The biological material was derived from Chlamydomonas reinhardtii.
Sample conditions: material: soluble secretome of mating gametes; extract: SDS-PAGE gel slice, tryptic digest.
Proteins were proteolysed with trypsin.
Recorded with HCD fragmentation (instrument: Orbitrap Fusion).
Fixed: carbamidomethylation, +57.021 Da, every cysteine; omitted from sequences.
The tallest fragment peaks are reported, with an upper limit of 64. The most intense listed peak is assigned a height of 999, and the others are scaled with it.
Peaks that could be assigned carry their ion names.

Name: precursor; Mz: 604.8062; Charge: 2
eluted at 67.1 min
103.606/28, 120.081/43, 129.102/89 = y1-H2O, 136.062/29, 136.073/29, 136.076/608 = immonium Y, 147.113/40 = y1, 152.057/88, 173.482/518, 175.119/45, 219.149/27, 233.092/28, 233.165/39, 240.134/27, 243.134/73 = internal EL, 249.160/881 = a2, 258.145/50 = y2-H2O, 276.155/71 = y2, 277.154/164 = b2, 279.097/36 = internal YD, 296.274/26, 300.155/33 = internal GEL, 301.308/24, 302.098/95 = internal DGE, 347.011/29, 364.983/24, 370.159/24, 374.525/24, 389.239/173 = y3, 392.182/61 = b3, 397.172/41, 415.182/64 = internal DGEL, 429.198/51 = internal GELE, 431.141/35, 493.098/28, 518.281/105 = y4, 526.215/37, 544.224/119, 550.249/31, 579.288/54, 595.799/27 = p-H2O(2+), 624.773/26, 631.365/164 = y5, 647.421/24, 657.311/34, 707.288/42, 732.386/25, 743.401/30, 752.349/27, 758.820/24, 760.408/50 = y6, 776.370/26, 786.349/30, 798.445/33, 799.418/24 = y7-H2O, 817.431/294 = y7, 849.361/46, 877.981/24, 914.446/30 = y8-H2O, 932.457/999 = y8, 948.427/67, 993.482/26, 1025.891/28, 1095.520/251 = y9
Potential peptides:
1. LYDGELEIEK: 99%
Modifications: none | Molecular formula: C54H85N11O20 | Explained intensity: 70% | Backbone bonds with an ion: 9 of 9 | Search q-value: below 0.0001 | Taxon: Chlamydomonas reinhardtii